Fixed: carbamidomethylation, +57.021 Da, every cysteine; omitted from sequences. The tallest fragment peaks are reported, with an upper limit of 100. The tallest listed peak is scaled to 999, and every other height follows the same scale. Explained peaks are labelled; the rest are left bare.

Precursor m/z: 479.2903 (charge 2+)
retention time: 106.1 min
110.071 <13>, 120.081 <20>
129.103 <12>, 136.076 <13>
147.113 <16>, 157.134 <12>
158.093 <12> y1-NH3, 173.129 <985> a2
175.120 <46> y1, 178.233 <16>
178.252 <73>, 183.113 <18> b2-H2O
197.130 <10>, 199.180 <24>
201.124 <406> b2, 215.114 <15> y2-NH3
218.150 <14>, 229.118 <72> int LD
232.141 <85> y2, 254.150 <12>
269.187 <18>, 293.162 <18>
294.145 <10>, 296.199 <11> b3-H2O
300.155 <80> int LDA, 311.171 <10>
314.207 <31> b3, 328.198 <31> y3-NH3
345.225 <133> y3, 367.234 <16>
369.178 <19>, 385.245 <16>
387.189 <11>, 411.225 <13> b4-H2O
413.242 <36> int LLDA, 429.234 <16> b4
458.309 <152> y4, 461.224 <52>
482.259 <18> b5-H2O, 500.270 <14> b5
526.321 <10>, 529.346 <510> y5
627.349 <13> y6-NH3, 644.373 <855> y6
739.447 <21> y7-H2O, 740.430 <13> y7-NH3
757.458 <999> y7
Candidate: SLLDALLGR
Match probability: 0.99
Formula: C42H76N12O13
Mass error: +0.6 ppm
Bonds covered: 7 of 8
Stretches of unproven order: S1-L2

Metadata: The analysed material came from Moorella thermoacetica ATCC 39073. Sample details: strain: ATCC 39073. Enzyme: trypsin. Mass spectrometer: Orbitrap Fusion Lumos. Fragmentation method: HCD.